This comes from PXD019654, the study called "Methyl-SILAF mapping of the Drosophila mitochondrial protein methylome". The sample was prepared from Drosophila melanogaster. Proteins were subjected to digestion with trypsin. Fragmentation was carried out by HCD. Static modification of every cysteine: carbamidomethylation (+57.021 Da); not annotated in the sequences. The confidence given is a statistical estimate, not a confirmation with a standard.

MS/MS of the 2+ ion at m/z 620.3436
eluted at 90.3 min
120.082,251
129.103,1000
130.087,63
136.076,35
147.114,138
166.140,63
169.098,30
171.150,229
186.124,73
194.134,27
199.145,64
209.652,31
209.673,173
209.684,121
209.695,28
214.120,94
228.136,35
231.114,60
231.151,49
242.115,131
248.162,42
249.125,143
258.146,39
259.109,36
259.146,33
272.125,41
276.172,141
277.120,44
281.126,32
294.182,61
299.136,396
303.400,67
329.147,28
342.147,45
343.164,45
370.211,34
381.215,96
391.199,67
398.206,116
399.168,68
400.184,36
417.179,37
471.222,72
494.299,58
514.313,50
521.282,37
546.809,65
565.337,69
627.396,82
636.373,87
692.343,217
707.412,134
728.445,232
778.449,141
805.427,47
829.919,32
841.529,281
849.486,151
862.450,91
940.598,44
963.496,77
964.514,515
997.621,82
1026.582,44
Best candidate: FKDAAAAALSFK
ID confidence: confident
Modifications: none | Elemental formula: C58H90N14O16 | Theoretical neutral mass: 1238.6659 Da | Mass error: +5.4 ppm | Matched intensity: 46% | Species: Drosophila melanogaster
Annotation:
147.114,y1 +K
294.182,y2 +F
381.215,y3 +S
494.299,y4 +L
565.337,y5 +A
636.373,y6 +A
707.412,y7 +A
778.449,y8 +A
849.486,y9 +A
964.514,y10 +D
546.809,y11^2 +K
276.172,b2 +FK
391.199,b3 +D
129.103,y1-18
130.087,y1-17
259.146,b2-17
214.120,AAA internal
329.147,DAAA internal
120.082,imm(F)
Further peaks fit a co-eluting peptide: EFTGLGNCLTK (2+, m/z 620.31): y2 248.162, b2 277.120, y6 692.343, y7 805.427, y8 862.450, y9 963.496